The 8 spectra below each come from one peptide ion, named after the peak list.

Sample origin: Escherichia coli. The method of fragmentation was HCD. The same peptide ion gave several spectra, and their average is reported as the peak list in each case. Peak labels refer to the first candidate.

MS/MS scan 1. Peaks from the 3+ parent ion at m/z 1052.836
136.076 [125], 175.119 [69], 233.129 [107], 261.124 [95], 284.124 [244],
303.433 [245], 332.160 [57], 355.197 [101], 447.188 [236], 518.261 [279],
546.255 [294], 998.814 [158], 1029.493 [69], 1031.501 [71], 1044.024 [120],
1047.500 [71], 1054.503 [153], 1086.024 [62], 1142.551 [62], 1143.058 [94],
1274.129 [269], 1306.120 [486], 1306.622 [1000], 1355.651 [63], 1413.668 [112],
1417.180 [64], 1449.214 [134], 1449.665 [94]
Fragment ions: [(175.12, "y1"), (1086.02, "y18^2+"), (1142.55, "y19^2+"), (1306.12, "y22^2+"), (1355.65, "y23^2+"), (261.12, "b2"), (332.16, "b3"), (447.19, "b4"), (546.26, "b5"), (1274.13, "y22-CH4SO^2+"), (233.13, "a2"), (518.26, "a5"), (1031.50, "precursor-CH4SO^3+"), (284.12, "internal PAD"), (136.08, "Y immonium"), (1143.06, "y19^2+ isotope"), (1306.62, "y22^2+ isotope")]
Assignment: YPADVPTEINPDRYQSLVDM[Oxidation]FEQSVAR
Reliability: highly likely, 90%
Lower-ranked matches: none
Monoisotopic mass: 3155.4870 Da

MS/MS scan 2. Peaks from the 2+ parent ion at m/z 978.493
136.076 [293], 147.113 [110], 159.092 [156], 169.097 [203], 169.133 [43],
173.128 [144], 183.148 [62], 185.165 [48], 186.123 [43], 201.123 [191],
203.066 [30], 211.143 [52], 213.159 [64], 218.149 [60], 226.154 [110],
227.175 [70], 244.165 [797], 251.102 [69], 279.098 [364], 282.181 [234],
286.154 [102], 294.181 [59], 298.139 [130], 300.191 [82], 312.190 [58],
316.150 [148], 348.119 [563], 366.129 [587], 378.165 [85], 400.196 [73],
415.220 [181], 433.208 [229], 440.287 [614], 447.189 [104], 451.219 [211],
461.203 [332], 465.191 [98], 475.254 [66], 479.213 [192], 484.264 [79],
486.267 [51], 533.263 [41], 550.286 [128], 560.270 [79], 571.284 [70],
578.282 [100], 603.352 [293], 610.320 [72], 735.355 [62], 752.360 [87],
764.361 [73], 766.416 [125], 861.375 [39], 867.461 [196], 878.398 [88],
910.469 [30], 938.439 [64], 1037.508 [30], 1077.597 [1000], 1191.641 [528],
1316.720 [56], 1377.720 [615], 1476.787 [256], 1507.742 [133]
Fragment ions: [(147.11, "y1"), (244.17, "y2"), (440.29, "y4"), (603.35, "y5"), (766.42, "y6"), (867.46, "y7"), (1077.60, "y9"), (279.10, "b2"), (366.13, "b3"), (479.21, "b4"), (578.28, "b5"), (764.36, "b6"), (226.15, "y2-H2O"), (348.12, "b3-H2O"), (461.20, "b4-H2O"), (560.27, "b5-H2O"), (861.38, "b7-H2O"), (251.10, "a2"), (451.22, "a4"), (550.29, "a5"), (173.13, "internal SI-CO"), (183.15, "internal PI-CO"), (185.17, "internal IV-CO"), (201.12, "internal SI"), (203.07, "internal DS"), (211.14, "internal PI"), (213.16, "internal IV"), (282.18, "internal SIV-H2O"), (286.15, "internal VW"), (294.18, "internal PVP"), (298.14, "internal DSI-H2O"), (300.19, "internal SIV"), (312.19, "internal PIT"), (316.15, "internal DSI"), (415.22, "internal DSIV"), (475.25, "internal PITY"), (486.27, "internal SIVW"), (136.08, "Y immonium"), (159.09, "W immonium")]
Assignment: YDSIVWN[Deamidated]PITYYPVPK
Reliability: almost certain, 99%
Lower-ranked matches: none
Monoisotopic mass: 1954.9717 Da

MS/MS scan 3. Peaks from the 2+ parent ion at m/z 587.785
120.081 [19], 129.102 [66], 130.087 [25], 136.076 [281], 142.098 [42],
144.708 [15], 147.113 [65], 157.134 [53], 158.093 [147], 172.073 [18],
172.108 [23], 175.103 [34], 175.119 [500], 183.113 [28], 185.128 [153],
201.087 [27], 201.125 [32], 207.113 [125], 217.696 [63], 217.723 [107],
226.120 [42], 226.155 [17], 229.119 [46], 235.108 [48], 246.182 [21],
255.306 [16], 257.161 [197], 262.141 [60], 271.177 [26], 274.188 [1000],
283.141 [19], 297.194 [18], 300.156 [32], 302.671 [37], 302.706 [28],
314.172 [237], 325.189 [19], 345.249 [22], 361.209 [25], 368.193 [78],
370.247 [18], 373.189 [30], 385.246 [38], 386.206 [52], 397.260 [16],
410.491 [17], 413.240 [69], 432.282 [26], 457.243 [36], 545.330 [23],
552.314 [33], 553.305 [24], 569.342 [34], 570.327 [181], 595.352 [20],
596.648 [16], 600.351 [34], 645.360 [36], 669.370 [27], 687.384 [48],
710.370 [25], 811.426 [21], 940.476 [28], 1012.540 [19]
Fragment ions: [(147.11, "y1"), (246.18, "y2"), (345.25, "y3"), (432.28, "y4"), (595.35, "y5"), (710.37, "y6"), (811.43, "y7"), (940.48, "y8"), (235.11, "b2"), (129.10, "y1-H2O"), (130.09, "y1-NH3"), (207.11, "a2"), (136.08, "Y immonium")]
Assignment: YAETDYSVVK
Reliability: almost certain, 99%
Lower-ranked matches: none
Monoisotopic mass: 1173.5554 Da

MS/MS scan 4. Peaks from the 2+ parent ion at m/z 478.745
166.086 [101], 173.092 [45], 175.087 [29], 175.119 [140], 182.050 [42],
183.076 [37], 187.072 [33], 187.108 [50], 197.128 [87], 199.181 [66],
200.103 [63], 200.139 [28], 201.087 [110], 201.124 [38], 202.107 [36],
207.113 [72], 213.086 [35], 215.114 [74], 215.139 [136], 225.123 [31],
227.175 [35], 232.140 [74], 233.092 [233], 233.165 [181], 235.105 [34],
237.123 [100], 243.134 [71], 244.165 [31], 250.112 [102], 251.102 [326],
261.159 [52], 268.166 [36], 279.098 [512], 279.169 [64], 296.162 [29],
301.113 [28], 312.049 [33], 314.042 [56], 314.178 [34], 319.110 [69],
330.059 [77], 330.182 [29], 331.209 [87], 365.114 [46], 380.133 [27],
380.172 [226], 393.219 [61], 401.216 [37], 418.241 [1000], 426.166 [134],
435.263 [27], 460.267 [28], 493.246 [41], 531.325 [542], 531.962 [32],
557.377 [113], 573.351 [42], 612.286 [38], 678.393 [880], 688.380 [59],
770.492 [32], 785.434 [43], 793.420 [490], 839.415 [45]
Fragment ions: [(175.12, "y1"), (232.14, "y2"), (331.21, "y3"), (418.24, "y4"), (531.33, "y5"), (678.39, "y6"), (793.42, "y7"), (279.10, "b2"), (426.17, "b3"), (215.11, "y2-NH3"), (401.22, "y4-NH3"), (251.10, "a2"), (187.11, "internal SV"), (201.12, "internal IS"), (233.17, "internal FI-CO"), (261.16, "internal FI")]
Assignment: YDFISVGR
Reliability: almost certain, 99%
Lower-ranked matches: none
Monoisotopic mass: 955.4763 Da

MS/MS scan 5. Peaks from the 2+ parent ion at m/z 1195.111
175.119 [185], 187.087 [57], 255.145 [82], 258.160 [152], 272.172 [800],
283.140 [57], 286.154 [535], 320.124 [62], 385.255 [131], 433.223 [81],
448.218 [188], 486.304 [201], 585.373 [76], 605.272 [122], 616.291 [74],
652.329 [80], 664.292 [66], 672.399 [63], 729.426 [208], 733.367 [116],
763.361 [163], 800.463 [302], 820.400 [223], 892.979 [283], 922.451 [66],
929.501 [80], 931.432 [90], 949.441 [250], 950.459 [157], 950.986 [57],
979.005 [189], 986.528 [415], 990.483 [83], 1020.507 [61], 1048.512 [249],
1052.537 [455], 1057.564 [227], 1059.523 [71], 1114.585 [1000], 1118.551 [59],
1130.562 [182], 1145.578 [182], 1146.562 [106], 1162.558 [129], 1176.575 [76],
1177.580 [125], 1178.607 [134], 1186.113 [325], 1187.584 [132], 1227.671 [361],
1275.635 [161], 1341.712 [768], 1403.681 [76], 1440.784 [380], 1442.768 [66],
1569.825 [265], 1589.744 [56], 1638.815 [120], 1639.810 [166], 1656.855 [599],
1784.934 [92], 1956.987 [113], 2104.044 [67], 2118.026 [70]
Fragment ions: [(175.12, "y1"), (272.17, "y2"), (385.26, "y3"), (486.30, "y4"), (585.37, "y5"), (672.40, "y6"), (729.43, "y7"), (800.46, "y8"), (929.50, "y9"), (986.53, "y10"), (1057.56, "y11"), (1114.59, "y12"), (1227.67, "y13"), (1341.71, "y14"), (1440.78, "y15"), (1569.83, "y16"), (1656.86, "y17"), (1784.93, "y18"), (892.98, "y18^2+"), (1956.99, "y20"), (979.01, "y20^2+"), (1052.54, "y21^2+"), (1145.58, "y22^2+"), (286.15, "b2"), (433.22, "b3"), (605.27, "b5"), (733.37, "b6"), (820.40, "b7"), (949.44, "b8"), (1048.51, "b9"), (1162.56, "b10"), (1275.64, "b11"), (1059.52, "b21^2+"), (255.15, "y2-NH3"), (931.43, "b8-H2O"), (258.16, "a2"), (1020.51, "a9"), (1186.11, "precursor-H2O^2+"), (320.12, "internal FGD"), (448.22, "internal FGDK"), (950.46, "b8 isotope")]
Assignment: VWFGDKSEVNLGAGEAGSVTIPR
Reliability: almost certain, 99%
Lower-ranked matches: none
Monoisotopic mass: 2388.2074 Da

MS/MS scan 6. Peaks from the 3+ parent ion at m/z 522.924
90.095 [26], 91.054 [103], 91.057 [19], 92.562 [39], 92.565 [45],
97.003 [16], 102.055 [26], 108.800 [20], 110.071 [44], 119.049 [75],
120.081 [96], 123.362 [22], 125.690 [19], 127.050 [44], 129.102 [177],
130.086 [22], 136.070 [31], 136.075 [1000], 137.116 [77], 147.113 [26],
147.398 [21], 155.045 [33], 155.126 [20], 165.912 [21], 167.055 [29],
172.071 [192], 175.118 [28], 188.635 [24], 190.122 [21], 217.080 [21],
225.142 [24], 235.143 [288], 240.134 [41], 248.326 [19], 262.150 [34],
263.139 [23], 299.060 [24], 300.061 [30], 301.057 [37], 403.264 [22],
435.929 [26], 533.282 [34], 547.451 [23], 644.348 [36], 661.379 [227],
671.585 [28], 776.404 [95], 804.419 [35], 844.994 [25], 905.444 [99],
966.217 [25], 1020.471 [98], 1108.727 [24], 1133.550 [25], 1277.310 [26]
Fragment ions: [(147.11, "y1"), (661.38, "y6"), (776.40, "y7"), (905.44, "y8"), (1020.47, "y9"), (1133.55, "y10"), (263.14, "b2"), (129.10, "y1-H2O"), (130.09, "y1-NH3"), (644.35, "y6-NH3"), (235.14, "a2"), (172.07, "internal GN"), (102.06, "E immonium"), (136.08, "Y immonium")]
Assignment: YVGNIDEDGVCRVK
Reliability: almost certain, 99%
Lower-ranked matches: none
Monoisotopic mass: 1565.7508 Da

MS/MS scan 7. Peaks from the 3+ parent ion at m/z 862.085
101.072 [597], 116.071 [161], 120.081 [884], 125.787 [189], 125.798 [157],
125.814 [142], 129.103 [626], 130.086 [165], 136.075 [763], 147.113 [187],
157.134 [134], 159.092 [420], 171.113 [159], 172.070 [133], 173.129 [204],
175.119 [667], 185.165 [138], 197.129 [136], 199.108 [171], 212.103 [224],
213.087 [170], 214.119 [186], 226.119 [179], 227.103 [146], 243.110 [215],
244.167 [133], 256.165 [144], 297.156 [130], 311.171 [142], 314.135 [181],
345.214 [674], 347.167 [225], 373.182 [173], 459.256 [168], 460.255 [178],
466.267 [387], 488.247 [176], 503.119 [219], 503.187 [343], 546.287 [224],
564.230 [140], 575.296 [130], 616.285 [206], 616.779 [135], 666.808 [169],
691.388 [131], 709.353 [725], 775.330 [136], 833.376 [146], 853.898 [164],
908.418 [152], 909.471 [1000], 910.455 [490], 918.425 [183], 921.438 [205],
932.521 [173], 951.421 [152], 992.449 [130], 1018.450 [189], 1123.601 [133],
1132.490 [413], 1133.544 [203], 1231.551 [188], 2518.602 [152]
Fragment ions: [(147.11, "y1"), (345.21, "y3"), (459.26, "y4"), (546.29, "y5"), (709.35, "y6"), (909.47, "y8"), (1123.60, "y10"), (488.25, "b5"), (833.38, "b8"), (1018.45, "b10"), (1132.49, "b11"), (1231.55, "b12"), (129.10, "y1-H2O"), (130.09, "y1-NH3"), (116.07, "y2-NH3^2+"), (243.11, "b2-H2O"), (460.26, "a5"), (226.12, "internal PGA"), (101.07, "Q immonium"), (136.08, "Y immonium")]
Assignment: YPGAVSEEGQNVTETISLYSNPTK
Reliability: almost certain, 98%
Lower-ranked matches: none
Monoisotopic mass: 2583.2340 Da

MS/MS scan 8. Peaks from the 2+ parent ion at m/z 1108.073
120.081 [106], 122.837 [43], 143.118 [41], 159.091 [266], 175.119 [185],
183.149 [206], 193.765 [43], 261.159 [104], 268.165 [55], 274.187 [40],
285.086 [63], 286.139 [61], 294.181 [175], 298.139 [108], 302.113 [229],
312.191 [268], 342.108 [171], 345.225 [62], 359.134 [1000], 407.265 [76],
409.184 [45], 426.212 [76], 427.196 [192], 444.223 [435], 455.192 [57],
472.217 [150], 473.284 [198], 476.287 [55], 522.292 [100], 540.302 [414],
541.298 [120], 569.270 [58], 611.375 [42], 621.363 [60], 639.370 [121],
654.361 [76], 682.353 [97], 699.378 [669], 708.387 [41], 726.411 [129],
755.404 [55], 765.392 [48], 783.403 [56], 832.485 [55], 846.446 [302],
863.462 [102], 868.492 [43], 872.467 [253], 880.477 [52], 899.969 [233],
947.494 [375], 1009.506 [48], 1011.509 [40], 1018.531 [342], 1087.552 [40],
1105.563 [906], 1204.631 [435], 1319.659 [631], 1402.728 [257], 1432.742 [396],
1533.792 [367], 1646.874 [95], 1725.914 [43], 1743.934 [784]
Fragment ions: [(175.12, "y1"), (274.19, "y2"), (345.23, "y3"), (473.28, "y5"), (699.38, "y7"), (846.45, "y8"), (947.49, "y9"), (1018.53, "y10"), (1105.56, "y11"), (1204.63, "y12"), (1319.66, "y13"), (1432.74, "y14"), (1533.79, "y15"), (1646.87, "y16"), (1743.93, "y17"), (872.47, "y17^2+"), (302.11, "b2"), (359.13, "b3"), (472.22, "b4"), (569.27, "b5"), (682.35, "b6"), (783.40, "b7"), (1011.51, "b9"), (1087.55, "y11-H2O"), (1725.91, "y17-H2O"), (863.46, "y17-H2O^2+"), (765.39, "b7-H2O"), (444.22, "a4"), (654.36, "a6"), (755.40, "a7"), (268.17, "internal GLP"), (286.14, "internal DGL"), (294.18, "internal PLT-H2O"), (312.19, "internal PLT"), (540.30, "internal PLTLD"), (639.37, "internal PLTLDV"), (120.08, "F immonium"), (159.09, "W immonium"), (541.30, "internal PLTLD isotope")]
Assignment: WDGLPLTLDVSATFPEGAAVR
Reliability: almost certain, 99%
Lower-ranked matches: none
Monoisotopic mass: 2214.1321 Da